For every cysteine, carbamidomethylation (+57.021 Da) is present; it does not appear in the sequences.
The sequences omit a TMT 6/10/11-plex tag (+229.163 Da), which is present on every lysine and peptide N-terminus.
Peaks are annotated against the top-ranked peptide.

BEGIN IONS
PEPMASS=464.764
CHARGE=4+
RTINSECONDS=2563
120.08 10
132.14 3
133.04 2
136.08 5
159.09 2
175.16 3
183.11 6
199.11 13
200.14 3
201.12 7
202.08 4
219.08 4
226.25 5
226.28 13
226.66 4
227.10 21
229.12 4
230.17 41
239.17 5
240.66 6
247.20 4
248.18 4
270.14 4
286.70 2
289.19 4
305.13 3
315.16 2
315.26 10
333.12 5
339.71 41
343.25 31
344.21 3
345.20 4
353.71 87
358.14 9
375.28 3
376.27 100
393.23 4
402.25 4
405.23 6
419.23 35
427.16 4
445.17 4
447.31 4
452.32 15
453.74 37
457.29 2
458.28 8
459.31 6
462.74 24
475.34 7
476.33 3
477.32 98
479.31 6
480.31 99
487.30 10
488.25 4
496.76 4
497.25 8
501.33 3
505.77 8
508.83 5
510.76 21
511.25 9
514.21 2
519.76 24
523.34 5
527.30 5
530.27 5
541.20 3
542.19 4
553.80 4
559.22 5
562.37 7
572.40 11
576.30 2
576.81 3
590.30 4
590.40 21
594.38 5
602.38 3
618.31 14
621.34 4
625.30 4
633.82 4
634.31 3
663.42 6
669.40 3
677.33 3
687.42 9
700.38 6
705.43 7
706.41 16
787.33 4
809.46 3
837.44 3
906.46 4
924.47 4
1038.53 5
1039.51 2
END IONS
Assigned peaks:
mz,ion
199.11,int(PE-CO)
201.12,int(LD-CO)
202.08,int(SN)
219.08,int(MS)
227.10,int(PE)
229.12,int(LD)
230.17,tag ion
239.17,y2^2
240.66,b2^2
286.70,y3-H2O^2
289.19,b3^2
315.26,a1
333.12,int(MSN)
343.25,b1
344.21,y4-H2O^2
353.71,b4^2
358.14,int(PEM)
376.27,y1
419.23,b5^2
445.17,int(PEMS)
452.32,a2
453.74,b6-H2O^2
459.31,y2-H2O
462.74,b6^2
477.32,y2
480.31,b2
510.76,b7-H2O^2
511.25,b7-NH3^2
519.76,b7^2
559.22,int(PEMSN)
572.40,y3-H2O
576.30,b8^2
590.40,y3
625.30,b9-NH3^2
633.82,b9^2
687.42,y4-H2O
705.43,y4
706.41,b4
837.44,b5
906.46,b6-H2O
924.47,b6
Interpretation: LHPEMSNLDLTK
Certainty: confident
Modified residues: only the fixed ones; Bond coverage: 11 of 11; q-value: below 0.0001; Order not shown by the fragments: none

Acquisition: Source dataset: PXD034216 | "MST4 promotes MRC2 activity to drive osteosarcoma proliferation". Sample source (organism): Homo sapiens. Sample conditions: strain: SaOS-2; material: osteosarcoma cells; tmt mix: MST4 overexpression and empty vector control, three replicates each. Enzymatic digestion was performed using trypsin. The instrument in this experiment was Orbitrap Fusion; ions were fragmented by HCD.